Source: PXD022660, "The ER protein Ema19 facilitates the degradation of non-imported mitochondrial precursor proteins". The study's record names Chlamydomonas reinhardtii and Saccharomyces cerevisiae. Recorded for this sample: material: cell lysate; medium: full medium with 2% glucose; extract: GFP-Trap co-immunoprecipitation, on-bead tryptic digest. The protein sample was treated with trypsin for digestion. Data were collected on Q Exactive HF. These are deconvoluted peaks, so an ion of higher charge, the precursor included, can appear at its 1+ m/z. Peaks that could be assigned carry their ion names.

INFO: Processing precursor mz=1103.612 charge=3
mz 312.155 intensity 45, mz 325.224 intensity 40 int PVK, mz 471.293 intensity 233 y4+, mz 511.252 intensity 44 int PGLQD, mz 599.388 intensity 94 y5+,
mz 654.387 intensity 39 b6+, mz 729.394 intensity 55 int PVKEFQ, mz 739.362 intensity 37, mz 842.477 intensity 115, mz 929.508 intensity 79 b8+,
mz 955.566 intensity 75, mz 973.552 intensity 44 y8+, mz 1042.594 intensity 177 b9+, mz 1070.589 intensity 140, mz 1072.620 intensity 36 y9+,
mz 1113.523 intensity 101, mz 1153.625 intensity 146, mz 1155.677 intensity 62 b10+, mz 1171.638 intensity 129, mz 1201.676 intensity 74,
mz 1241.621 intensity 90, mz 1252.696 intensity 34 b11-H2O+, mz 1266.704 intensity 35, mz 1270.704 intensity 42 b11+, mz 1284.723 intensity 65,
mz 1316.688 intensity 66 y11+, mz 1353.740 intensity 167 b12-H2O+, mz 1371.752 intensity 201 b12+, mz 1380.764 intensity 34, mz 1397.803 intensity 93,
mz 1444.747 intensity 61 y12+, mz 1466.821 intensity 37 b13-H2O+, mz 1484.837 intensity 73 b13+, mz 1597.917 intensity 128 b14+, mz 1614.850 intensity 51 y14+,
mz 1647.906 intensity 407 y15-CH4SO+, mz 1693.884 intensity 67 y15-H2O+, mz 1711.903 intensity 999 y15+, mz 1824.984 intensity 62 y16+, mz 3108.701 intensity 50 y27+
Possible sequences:
1) SLPVKEFQIIDTLLPGLQDEVM(+15.99)NIKPVQK (99%)
Calculated mass: 3307.8102 Da
Cleavages seen: 16 of 28
Neutral mass: 3307.814 Da
Stretches of unproven order: S1-L2, P3-E6, F7-Q8, G16-L17, D19-E20, M22-I24, P26-K29